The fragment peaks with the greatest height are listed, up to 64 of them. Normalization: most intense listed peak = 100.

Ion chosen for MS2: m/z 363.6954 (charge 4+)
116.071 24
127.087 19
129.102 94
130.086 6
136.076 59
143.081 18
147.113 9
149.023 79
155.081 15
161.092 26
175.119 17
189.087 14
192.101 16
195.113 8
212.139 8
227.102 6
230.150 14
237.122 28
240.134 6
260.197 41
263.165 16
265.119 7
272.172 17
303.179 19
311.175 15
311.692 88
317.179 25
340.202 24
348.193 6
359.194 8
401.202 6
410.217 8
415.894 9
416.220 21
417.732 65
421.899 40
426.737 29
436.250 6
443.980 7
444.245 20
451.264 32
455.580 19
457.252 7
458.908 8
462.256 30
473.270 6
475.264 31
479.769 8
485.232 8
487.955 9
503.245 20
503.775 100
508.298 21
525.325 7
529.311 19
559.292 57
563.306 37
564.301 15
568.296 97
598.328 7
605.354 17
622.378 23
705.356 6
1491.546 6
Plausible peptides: {"STKEGPETPPRPR": "99%"}
PTMs: none; Theoretical neutral mass: 1450.7528 Da; Precursor mass error: -0.2 ppm; Share of listed intensity explained: 54%; Precursor neutral mass: 1450.752 Da; Order not shown by the fragments: E7-T8, P10-R11
Ion assignments: y1 = 175.119, y2 = 272.172, y4 = 525.325, y4^2 = 263.165, y5 = 622.378, y5^2 = 311.692, y7^2 = 426.737, y8^2 = 475.264, y9^2 = 503.775, y10^2 = 568.296, y11^3 = 421.899, y12^3 = 455.580, b2 = 189.087, b3 = 317.179, b5 = 503.245, y4-NH3 = 508.298, y5-NH3 = 605.354, y5-NH3^2 = 303.179, y7-H2O^2 = 417.732, y10-H2O^2 = 559.292, b5-H2O = 485.232, a2 = 161.092, prec-H2O^4 = 359.194, int(GP-CO) = 127.087, int(GP) = 155.081, int(PP) = 195.113, int(TK-H2O) = 212.139, int(PE) = 227.102, int(TK) = 230.150

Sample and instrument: Species: Homo sapiens. Proteolysis: trypsin. The technique used to fragment the peptides was HCD.